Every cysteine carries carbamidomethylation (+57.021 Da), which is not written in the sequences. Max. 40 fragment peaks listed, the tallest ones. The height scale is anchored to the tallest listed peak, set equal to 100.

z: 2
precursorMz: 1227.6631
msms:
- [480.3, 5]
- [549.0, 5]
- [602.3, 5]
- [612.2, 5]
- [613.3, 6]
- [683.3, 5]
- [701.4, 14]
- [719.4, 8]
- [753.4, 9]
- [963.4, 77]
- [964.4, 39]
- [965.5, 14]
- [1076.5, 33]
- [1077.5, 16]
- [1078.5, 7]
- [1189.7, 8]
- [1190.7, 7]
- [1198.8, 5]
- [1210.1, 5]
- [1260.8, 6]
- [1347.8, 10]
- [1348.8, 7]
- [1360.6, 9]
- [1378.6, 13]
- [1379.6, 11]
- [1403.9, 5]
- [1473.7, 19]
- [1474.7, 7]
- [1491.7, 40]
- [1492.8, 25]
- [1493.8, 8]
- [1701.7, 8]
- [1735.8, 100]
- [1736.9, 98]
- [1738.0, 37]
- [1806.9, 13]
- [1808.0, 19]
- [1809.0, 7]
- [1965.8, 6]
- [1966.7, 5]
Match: SFGVVSAAPFGSSAILPISWGYIK
How sure: 0.90
Mods: none; Mass error: +5.0 ppm; Intensity explained: 74%; Precursor neutral mass: 2453.312 Da; Order taken from the database: S1-A7, P9-F10, G11-S12, L16-I18, S19-W20, G21-K24
Peak assignments: 1735.8 -> y16 | 1736.9 -> y16 iso1 | 963.4 -> y8 or b10 | 1491.7 -> y14 | 1076.5 -> y9 | 1492.8 -> y14 iso1 | 1473.7 -> b16-H2O or y14-H2O | 1077.5 -> y9 iso1 | 701.4 -> b8-H2O | 1806.9 -> y17 | 1378.6 -> b15 | 1379.6 -> b15 iso1 | 1347.8 -> y12 | 1360.6 -> b15-H2O | 753.4 -> y6 | 1701.7 -> b18 | 1189.7 -> y10 | 719.4 -> b8 | 1190.7 -> y10 iso1 | 1348.8 -> y12 iso1 | 1260.8 -> y11 | 480.3 -> y4

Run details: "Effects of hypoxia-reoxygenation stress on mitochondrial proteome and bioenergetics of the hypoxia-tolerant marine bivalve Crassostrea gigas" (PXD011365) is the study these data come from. The sample under study is from Magallana gigas. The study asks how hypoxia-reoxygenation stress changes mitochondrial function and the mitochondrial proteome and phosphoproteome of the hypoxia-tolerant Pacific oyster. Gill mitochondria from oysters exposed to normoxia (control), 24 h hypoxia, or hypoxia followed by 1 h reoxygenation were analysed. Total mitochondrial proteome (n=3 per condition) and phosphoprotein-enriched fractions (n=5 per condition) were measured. Experimental condition: material: gill mitochondria; extract: phosphoprotein-enriched mitochondrial proteins. Protein digestion was performed with trypsin. Fragment m/z values are accurate only to about 0.5.